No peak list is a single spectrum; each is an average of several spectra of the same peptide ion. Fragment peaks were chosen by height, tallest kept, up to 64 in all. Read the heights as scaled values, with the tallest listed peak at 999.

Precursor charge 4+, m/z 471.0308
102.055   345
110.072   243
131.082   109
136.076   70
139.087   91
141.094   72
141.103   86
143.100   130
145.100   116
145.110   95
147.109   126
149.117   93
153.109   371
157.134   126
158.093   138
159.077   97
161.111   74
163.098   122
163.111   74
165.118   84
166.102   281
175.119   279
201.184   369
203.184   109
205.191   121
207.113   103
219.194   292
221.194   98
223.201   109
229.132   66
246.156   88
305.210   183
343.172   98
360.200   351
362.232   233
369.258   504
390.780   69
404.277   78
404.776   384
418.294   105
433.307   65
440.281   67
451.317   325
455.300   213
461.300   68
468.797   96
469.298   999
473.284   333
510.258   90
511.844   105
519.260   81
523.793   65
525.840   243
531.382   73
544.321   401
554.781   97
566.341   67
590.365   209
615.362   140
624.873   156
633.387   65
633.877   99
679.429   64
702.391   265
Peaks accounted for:
- 175.12: y1+
- 246.16: y2+
- 360.20: y3+
- 473.28: y4+
- 544.32: y5+
- 615.36: y6+
- 702.39: y7+
- 369.26: b1++
- 404.78: b2++
- 469.30: b3++
- 525.84: b4++
- 590.37: b5++
- 633.88: b6++
- 158.09: y1-NH3+
- 229.13: y2-NH3+
- 343.17: y3-NH3+
- 624.87: b6-H2O++
- 131.08: internal SA-CO
- 159.08: internal SA
- 102.06: imm. E
- 305.21: intact tag
Proposed sequence: [+304.2054]-K[+304.2054]AELESAALNAR (0.99)
Molecular formula: C67[13C]14H141N23[15N]2O25; Theoretical neutral mass: 1880.0941 Da; Matched intensity: 50%; Backbone bonds with an ion: 11 of 11; Organism: Escherichia coli; Order not shown by the fragments: none

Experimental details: The sample derives from Escherichia coli. Which fragmentation method? HCD.